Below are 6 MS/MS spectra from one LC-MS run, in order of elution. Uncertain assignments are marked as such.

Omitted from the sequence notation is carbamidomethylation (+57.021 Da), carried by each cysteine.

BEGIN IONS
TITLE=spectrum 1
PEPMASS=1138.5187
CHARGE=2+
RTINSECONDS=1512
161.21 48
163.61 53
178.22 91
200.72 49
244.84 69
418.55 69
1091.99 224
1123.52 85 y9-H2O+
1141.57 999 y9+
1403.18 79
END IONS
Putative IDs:
  HQEFDNHINSYDHAHKQR	60%

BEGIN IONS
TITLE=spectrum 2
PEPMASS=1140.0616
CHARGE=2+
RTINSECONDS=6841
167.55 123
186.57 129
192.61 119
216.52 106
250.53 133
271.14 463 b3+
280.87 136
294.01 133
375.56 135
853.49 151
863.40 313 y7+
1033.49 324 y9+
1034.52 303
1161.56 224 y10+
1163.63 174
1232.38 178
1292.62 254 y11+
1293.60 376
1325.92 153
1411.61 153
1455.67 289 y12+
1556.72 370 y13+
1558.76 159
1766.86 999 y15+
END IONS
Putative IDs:
  AAQLEPITYMQGLSACEQIR	90%

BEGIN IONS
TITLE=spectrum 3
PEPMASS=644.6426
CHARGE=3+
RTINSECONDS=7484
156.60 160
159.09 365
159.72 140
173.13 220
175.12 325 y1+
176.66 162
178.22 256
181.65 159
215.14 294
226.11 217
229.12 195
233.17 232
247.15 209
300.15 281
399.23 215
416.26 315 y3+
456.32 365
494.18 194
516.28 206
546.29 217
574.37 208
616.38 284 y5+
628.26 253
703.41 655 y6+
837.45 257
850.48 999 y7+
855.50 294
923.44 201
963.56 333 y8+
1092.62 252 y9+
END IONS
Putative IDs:
  YCSSDQVEIFSSLLQR	90%

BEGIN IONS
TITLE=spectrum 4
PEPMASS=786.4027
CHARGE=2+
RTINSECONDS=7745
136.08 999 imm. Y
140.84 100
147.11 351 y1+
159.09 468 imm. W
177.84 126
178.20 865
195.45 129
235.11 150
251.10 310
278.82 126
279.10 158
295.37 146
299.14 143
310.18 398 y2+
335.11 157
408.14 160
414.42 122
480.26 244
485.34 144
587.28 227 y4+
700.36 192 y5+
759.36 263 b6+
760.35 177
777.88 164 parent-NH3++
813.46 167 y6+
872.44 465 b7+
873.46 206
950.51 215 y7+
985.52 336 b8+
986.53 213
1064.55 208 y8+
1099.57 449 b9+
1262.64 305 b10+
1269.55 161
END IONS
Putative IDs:
  [Gln->pyro-Glu]-QPLWNHLLNYYK	99%

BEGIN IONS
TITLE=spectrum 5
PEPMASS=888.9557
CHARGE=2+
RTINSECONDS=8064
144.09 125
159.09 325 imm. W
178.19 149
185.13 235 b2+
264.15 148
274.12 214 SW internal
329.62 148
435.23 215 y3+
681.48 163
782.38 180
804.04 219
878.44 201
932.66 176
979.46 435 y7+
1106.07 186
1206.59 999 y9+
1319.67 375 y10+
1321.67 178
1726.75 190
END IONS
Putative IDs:
  LASWINLTEQWPYR	90%

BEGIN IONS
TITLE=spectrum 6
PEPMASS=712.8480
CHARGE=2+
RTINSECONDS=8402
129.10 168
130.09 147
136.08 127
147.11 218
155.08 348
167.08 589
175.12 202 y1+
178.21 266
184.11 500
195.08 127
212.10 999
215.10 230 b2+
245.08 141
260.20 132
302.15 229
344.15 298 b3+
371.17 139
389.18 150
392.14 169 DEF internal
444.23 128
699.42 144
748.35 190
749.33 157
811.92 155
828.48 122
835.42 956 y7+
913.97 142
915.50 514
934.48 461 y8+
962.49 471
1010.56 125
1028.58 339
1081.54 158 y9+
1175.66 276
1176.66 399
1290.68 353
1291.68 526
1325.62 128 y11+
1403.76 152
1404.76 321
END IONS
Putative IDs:
  VDEFVGMLDMLR	99%

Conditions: Species: Homo sapiens. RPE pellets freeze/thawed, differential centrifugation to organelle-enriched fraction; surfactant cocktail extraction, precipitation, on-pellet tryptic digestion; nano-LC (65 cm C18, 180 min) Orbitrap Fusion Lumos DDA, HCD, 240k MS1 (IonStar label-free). Conditions of this sample: material: retinal pigment epithelium, organelle-enriched fraction; clinical group: no AMD (Minnesota Grading System stage 1). The protein sample was treated with trypsin for digestion. Note that the instrument was Orbitrap Fusion Lumos.